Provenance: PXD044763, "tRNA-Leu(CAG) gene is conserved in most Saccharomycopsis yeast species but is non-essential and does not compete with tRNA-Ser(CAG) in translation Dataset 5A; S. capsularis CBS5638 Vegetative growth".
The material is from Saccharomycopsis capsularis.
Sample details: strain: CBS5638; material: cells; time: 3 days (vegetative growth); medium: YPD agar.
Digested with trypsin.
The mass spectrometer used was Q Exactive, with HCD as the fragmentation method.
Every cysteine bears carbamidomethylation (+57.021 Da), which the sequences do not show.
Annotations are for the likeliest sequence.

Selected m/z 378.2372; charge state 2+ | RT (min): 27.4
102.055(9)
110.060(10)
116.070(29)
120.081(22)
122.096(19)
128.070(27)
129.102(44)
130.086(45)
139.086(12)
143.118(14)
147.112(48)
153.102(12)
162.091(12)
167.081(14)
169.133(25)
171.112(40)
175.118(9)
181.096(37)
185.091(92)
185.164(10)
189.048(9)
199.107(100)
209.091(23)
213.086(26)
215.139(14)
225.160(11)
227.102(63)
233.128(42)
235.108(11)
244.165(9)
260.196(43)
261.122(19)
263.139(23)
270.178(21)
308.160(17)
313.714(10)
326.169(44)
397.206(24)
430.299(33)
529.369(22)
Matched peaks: y1 = 147.11, y2 = 260.20, y4 = 430.30, y5 = 529.37, b2 = 227.10, b3 = 326.17, b4 = 397.21, y1-18 = 129.10, y1-17 = 130.09, b2-18 = 209.09, b3-18 = 308.16, a1 = 128.07, a2 = 199.11, internal AV-28 = 143.12, internal AV = 171.11, internal VAV = 270.18, imm E = 102.06
Proposed peptide: (+26.02)-EAVAVLK
Est. probability: 85%
Other candidates: none of these (15%)
Monoisotopic mass: 754.4589 Da; Error: +1.3 ppm; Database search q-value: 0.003; Protein match: L2 (DASC09_023710, A0AAV5QK44)